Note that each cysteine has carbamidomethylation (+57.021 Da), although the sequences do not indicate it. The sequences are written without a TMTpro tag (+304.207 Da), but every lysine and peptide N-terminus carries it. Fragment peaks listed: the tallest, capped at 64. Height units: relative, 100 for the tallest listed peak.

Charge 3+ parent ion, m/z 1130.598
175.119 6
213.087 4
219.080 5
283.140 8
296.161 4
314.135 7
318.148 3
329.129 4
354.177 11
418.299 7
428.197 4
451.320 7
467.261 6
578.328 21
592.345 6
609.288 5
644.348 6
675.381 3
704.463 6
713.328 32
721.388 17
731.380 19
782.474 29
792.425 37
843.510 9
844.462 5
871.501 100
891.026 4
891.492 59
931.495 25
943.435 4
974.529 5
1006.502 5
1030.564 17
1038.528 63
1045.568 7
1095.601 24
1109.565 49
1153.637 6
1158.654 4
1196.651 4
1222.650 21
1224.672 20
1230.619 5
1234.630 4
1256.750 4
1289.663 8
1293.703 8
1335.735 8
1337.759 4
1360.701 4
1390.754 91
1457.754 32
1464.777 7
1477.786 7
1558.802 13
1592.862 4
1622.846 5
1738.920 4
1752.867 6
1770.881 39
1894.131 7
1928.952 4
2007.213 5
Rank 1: LCPPVPGQALMDMVVSPPTPSEPSFK
Estimated confidence: 99%
Explained intensity: 40%
Backbone bonds with an ion: 14 of 25
Protein: Alanine aminotransferase 1 (Gpt, P25409)
Observed mass: 3388.772 Da
Ion assignments:
175.119 6 unassigned
213.087 4 unassigned
219.080 5 unassigned
283.140 8 int(PGQ)
296.161 4 int(PPT)
314.135 7 int(PSE)
318.148 3 unassigned
329.129 4 unassigned
354.177 11 int(PGQA)
418.299 7 b1+
428.197 4 unassigned
451.320 7 y1+
467.261 6 int(PGQAL)
578.328 21 b2+
592.345 6 unassigned
609.288 5 int(PPTPSE)
644.348 6 unassigned
675.381 3 b3+
704.463 6 unassigned
713.328 32 unassigned
721.388 17 unassigned
731.380 19 unassigned
782.474 29 y4+
792.425 37 unassigned
843.510 9 a5+
844.462 5 unassigned
871.501 100 b5+
891.026 4 unassigned
891.492 59 unassigned
931.495 25 unassigned
943.435 4 unassigned
974.529 5 unassigned
1006.502 5 unassigned
1030.564 17 unassigned
1038.528 63 unassigned
1045.568 7 unassigned
1095.601 24 y7+
1109.565 49 unassigned
1153.637 6 b8+
1158.654 4 unassigned
1196.651 4 y8+
1222.650 21 unassigned
1224.672 20 b9+
1230.619 5 unassigned
1234.630 4 unassigned
1256.750 4 unassigned
1289.663 8 unassigned
1293.703 8 y9+
1335.735 8 unassigned
1337.759 4 b10+
1360.701 4 unassigned
1390.754 91 y10+
1457.754 32 unassigned
1464.777 7 unassigned
1477.786 7 y11+
1558.802 13 unassigned
1592.862 4 unassigned
1622.846 5 unassigned
1738.920 4 unassigned
1752.867 6 unassigned
1770.881 39 unassigned
1894.131 7 unassigned
1928.952 4 unassigned
2007.213 5 unassigned

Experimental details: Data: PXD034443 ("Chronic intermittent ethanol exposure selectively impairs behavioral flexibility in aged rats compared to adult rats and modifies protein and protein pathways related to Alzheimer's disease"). Source species: Rattus norvegicus. Experimental condition: material: hippocampus; time: aged (70 weeks old at start); tmt mix: ethanol gavage and water gavage rats; fraction: 12. Proteolysis was carried out with trypsin. The instrument in this experiment was Q Exactive HF.